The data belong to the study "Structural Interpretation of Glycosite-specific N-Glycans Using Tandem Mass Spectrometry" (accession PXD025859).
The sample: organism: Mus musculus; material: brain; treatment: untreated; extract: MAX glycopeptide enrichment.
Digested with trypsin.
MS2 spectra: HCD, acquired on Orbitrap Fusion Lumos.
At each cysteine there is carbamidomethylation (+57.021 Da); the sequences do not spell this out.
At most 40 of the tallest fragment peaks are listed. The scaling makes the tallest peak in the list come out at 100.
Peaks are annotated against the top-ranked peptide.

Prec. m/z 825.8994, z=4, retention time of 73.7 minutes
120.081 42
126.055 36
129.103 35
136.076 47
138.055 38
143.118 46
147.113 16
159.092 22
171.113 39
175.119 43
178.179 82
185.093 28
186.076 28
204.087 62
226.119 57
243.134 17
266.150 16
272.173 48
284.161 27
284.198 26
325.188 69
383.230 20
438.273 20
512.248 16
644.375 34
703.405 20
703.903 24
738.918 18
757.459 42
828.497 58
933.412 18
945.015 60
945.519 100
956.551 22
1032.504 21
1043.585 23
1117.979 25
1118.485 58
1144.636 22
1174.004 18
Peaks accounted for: 143.118 a2, 171.113 b2, 175.119 y1, 284.198 b3, 644.375 y5, 757.459 y6, 828.497 y7, 956.551 y8, 1043.585 y9, 1144.636 y10
Candidate: AVLASM[Oxidation]DNENMHTPDIGGQGTTSQAIQDIIR as its M+1 isotope
Probability correct: 0.90
Next best: n/a
Chemical formula: C135H223N41O51S2 | Monoisotopic mass: 3298.5558 Da | Share of listed intensity explained: 25% | Bond coverage: 9 of 30 | Neutral mass: 3299.568 Da (M+1 peak) | Residues the ladder does not order: A1-V2, A4-T21, Q27-I30